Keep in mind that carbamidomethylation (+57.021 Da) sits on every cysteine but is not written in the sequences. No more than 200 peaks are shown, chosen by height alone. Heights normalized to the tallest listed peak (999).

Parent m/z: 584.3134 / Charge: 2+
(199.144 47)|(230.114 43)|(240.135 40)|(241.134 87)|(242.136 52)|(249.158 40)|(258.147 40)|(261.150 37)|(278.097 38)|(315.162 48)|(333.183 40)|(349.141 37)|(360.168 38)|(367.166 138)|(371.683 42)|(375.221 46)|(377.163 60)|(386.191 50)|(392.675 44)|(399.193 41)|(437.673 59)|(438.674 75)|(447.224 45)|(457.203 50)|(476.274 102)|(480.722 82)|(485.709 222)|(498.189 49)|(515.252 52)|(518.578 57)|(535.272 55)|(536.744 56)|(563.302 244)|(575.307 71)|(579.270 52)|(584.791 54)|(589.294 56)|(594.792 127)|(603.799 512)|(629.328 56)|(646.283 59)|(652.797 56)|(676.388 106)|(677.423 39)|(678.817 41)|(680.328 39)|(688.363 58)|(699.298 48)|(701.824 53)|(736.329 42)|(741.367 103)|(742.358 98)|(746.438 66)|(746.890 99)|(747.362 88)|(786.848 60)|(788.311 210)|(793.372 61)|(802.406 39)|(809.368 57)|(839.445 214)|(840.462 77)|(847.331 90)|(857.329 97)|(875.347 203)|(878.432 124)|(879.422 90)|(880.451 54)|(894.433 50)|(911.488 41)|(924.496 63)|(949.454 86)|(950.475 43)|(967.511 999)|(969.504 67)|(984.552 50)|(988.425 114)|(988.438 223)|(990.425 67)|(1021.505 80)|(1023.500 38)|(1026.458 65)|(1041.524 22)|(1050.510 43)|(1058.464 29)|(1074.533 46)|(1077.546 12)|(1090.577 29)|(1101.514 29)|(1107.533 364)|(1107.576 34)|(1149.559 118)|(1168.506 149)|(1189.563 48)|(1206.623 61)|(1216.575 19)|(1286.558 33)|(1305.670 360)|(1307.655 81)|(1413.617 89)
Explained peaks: y3 = 375.22, y4 = 476.27, y5 = 563.30, y6 = 676.39, y7 = 839.45, y9 = 967.51, b3 = 258.15, b10 = 1021.51, y9-NH3 = 950.48, b3-H2O = 240.14, precursor-H2O^2+ = 575.31
Hits:
- SLGAYISTLDK	0.99
Formula: C52H86N12O18 | Calculated monoisotopic mass: 1166.6183 Da | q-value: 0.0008 | Measured neutral mass: 1166.612 Da | Peptide ends: one end was not made by the enzyme | Order not shown by the fragments: S1-L2, L9-D10

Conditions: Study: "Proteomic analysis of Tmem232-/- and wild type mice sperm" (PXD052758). The sample originates from Mus musculus. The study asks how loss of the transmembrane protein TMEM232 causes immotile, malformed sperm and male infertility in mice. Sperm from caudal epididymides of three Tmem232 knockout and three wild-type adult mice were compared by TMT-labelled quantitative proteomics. Conditions of this sample: material: sperm from caudal epididymis; time: 8 weeks old; multiplexed genotypes: Tmem232 knockout and wild type. Proteins were digested with trypsin. Spectra from timsTOF Pro. Processing: isotope clusters collapsed and converted to charge 1; other peaks left as measured.